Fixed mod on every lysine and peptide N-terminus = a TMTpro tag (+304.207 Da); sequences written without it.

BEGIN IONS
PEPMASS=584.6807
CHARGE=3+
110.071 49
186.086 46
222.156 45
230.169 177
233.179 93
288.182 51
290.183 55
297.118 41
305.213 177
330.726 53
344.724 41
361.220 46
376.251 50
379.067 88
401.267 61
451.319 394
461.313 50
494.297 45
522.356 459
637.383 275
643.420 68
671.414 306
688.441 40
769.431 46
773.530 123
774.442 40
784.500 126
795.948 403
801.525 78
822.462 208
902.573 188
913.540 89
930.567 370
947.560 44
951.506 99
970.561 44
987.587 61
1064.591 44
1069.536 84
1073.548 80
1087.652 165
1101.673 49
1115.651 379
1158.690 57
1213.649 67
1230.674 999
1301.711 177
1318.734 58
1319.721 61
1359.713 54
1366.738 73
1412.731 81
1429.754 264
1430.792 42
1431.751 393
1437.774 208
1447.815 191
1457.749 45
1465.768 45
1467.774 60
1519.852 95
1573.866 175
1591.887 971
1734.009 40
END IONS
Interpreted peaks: y1 at 451.319; y2 at 522.356; y3 at 637.383; y5 at 822.462; y6 at 951.506; y7 at 1064.591; b1 at 461.313; b2++ at 288.182; b3 at 688.441; b3++ at 344.724; b4 at 801.525; b4++ at 401.267; b5 at 930.567; b6 at 987.587; b6++ at 494.297; b7 at 1115.651; b8 at 1230.674; b9 at 1301.711; b3-NH3 at 671.414; b4-NH3 at 784.500; b5-NH3 at 913.540; b6-NH3 at 970.561; b8-NH3 at 1213.649; a4 at 773.530; a5 at 902.573; a7 at 1087.652; int GQ at 186.086; cleaved tag at 305.213
ID: RNLLEGQDAK - 99%
Formula: C63[13C]14H132N18[15N]4O23
Calculated mass: 1751.0187 Da
Precursor error: +0.9 ppm
Share of listed intensity explained: 54%
Protein: Keratin, type I cytoskeletal 15 (Krt15, Q61414)
Residues: 400-409
Taxon: Mus musculus
Specificity: one end was not made by the enzyme

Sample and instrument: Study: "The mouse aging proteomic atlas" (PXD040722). The sample was obtained from Mus musculus. Conditions of this sample: strain: C57BL/6J; genotype: wild type; mixed in run: ages 6, 15, 24 and 30 months. Protease for the digest: trypsin. Run on Orbitrap Fusion Lumos.